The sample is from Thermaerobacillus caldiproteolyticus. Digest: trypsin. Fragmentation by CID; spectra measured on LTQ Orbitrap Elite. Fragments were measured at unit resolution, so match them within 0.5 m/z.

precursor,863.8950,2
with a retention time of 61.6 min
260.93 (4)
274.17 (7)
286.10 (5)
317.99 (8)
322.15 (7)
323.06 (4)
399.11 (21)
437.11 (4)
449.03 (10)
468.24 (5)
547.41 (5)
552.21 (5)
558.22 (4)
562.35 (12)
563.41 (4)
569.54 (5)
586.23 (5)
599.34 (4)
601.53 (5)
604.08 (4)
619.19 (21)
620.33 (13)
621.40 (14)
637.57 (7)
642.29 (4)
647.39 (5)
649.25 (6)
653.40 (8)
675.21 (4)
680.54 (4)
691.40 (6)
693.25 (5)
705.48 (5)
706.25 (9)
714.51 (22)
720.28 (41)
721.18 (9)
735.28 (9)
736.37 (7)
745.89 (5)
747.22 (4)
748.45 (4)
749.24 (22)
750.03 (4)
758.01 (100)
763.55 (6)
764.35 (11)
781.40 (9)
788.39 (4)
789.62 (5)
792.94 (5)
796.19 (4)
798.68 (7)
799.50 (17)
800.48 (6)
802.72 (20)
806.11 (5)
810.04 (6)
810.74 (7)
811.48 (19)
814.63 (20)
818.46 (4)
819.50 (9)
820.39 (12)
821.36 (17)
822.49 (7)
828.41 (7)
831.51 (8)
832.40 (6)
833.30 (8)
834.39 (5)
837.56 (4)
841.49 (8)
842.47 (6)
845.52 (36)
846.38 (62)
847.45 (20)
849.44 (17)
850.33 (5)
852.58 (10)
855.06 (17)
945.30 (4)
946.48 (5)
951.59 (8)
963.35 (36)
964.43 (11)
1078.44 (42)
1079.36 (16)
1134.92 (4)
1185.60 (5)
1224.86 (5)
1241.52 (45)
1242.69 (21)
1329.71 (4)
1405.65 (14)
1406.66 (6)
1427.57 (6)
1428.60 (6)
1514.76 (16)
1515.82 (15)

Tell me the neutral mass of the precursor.
Evaluating 2 × (m/z − 1.00728) gives 1725.775 Da.

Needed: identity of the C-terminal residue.
R = arginine.

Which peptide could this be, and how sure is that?
VISWYDNETGYSHR
Certainty: very high

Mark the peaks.
399.11 [y3], 468.24 [b4-18], 562.35 [y4], 563.41 [y4 iso1], 619.19 [y5], 621.40 [a5 or y10^2], 649.25 [b5], 714.51 [y11^2], 720.28 [y6], 721.18 [y6 iso1], 758.01 [y12^2], 764.35 [b6], 814.63 [y13^2], 849.44 [y7], 855.06 [p-18^2], 945.30 [y8-18], 963.35 [y8], 964.43 [y8 iso1], 1078.44 [y9], 1079.36 [y9 iso1], 1241.52 [y10], 1242.69 [y10 iso1], 1427.57 [y11], 1428.60 [y11 iso1], 1514.76 [y12], 1515.82 [y12 iso1]

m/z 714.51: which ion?
The identity of the m/z 714.51 peak is y11^2: the last 11 residues (WYDNETGYSHR), charge 2+.

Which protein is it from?
Glyceraldehyde-3-phosphate dehydrogenase (HNR31_002517, A0A7V9Z7Y0), residues 309 to 322.

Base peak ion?
m/z 758.01 = y12^2; the last 12 residues (SWYDNETGYSHR), charge 2+.

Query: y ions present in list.
y3, y4, y5, y6, y7, y8, y9, y10, y11, y12 and y13.